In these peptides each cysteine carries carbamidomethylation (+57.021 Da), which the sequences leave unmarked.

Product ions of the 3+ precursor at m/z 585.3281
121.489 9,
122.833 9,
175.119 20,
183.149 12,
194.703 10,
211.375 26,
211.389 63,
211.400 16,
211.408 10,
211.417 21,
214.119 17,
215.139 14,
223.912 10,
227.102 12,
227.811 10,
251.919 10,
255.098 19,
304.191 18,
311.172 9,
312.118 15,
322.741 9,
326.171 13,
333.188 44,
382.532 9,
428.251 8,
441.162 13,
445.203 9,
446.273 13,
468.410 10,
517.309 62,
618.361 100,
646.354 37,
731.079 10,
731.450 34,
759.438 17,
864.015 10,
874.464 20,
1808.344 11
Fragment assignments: 175.119: y1 +R, 333.188: y3 +AS, 446.273: y4 +I, 517.309: y5 +A, 646.354: y6 +E, 759.438: y7 +L, 874.464: y8 +D, 214.119: b2 +VN, 428.251: b4 +LT, 326.171: internal PID
Best candidate: VNLTIEPIDLEAIASR
Estimated confidence: 99%
Molecular formula: C77H132N20O26; Monoisotopic mass: 1752.9622 Da; Error: +0.2 ppm; Explained intensity: 33%; Bonds covered: 9 of 15; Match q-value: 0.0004; Protein's organism: Synechocystis sp.; Observed mass: 1752.962 Da

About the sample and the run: organism=Synechocystis sp. PCC 6803 substr. GT-I. Proteolysis: trypsin. MS instrument: Q Exactive HF | fragmentation: HCD.